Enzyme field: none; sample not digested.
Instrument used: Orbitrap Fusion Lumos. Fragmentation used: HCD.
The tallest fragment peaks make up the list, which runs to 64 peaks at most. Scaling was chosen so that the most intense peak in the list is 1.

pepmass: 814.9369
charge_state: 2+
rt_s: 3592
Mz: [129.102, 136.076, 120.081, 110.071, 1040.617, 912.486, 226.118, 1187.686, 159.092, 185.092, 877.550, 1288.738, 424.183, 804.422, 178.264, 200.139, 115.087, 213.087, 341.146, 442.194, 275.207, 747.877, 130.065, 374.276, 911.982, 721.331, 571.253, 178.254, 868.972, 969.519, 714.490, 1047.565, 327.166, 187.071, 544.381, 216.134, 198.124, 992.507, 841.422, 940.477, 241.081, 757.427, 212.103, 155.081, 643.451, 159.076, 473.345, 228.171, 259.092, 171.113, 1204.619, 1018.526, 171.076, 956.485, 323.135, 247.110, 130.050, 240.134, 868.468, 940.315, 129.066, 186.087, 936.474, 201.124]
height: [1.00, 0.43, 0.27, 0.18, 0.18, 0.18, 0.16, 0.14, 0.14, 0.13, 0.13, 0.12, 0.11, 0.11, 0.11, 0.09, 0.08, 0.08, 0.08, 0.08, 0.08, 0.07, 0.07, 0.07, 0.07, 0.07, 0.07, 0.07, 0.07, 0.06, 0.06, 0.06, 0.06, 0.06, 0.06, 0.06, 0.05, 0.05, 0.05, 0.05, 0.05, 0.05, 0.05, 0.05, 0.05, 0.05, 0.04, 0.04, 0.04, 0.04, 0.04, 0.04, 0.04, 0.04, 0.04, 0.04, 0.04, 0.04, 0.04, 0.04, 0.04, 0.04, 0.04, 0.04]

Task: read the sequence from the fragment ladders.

Precursor: m/z 814.9369; charge: 2+; neutral mass: 1627.859 Da.

y fragments, read from the C-terminus, starting with one water and one proton (19.018):
y2 275.207: +256.189 = a gap consistent with K + K
y3 374.276: +99.069 = V
y4 473.345: +99.069 = V
y5 544.381: +71.036 = A
y6 643.451: +99.070 = V
y7 714.490: +71.039 = A
y8 877.550: +163.060 = Y
y9 1040.617: +163.067 = Y
y10 1187.686: +147.069 = F
y11 1288.738: +101.052 = T
Delta (MH+ - last y): 340.13 = an unread stretch

b series, N-terminal end first, starting from the mass of a proton (1.007):
b2 213.087: +212.080 = a gap that fits D + P (order open)
b3 341.146: +128.059 = Q
b4 442.194: +101.048 = T

From these steps alone: <gap 212.080>QTFYYAVAVV<gap 256.189>.

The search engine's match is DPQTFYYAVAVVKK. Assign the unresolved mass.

- DP: calculated 212.080, observed 212.080
- KK: calculated 256.190, observed 256.189
Calculated mass 1627.861 Da; observed 1627.859 Da.

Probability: 99%
Annotated peaks: 275.207 [y2], 374.276 [y3], 473.345 [y4], 544.381 [y5], 643.451 [y6], 714.490 [y7], 877.550 [y8], 1040.617 [y9], 1187.686 [y10], 1288.738 [y11], 757.427 [y13²⁺], 213.087 [b2], 341.146 [b3], 442.194 [b4], 129.102 [y1-H2O], 323.135 [b3-H2O], 424.183 [b4-H2O], 571.253 [b5-H2O], 185.092 [a2], 327.166 [int PQT], 120.081 [imm(F)], 136.076 [imm(Y)]